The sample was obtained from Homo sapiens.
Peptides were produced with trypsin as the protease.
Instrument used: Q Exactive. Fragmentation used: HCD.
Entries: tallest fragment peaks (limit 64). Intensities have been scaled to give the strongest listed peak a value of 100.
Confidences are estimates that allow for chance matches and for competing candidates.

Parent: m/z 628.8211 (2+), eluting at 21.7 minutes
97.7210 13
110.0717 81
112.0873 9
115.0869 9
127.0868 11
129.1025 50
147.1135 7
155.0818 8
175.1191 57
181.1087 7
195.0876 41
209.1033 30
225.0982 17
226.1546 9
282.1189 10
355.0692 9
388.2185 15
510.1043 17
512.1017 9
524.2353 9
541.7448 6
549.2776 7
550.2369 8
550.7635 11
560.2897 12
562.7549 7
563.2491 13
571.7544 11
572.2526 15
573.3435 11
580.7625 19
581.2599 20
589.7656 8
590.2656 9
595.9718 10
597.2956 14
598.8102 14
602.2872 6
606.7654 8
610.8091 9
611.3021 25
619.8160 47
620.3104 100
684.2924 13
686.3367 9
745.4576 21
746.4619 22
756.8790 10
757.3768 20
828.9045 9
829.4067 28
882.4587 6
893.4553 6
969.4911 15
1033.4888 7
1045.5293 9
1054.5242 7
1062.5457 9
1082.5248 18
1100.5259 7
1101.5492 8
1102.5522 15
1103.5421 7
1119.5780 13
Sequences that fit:
1. HGSSSVELRER	confident
Elemental formula: C50H85N19O19 | Error: +0.6 ppm | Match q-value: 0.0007 | Order taken from the database: S4-E7, L8-E10
Annotation: 110.0717 immonium H; 112.0873 immonium R-NH3; 175.1191 y1; 195.0876 b2; 282.1189 b3; 560.2897 y10²⁺; 573.3435 y4; 619.8160 precursor-H2O²⁺; 620.3104 precursor-NH3²⁺; 684.2924 b7; 1045.5293 y9-NH3; 1054.5242 a10; 1062.5457 y9; 1082.5248 b10; 1101.5492 y10-H2O; 1102.5522 y10-NH3; 1119.5780 y10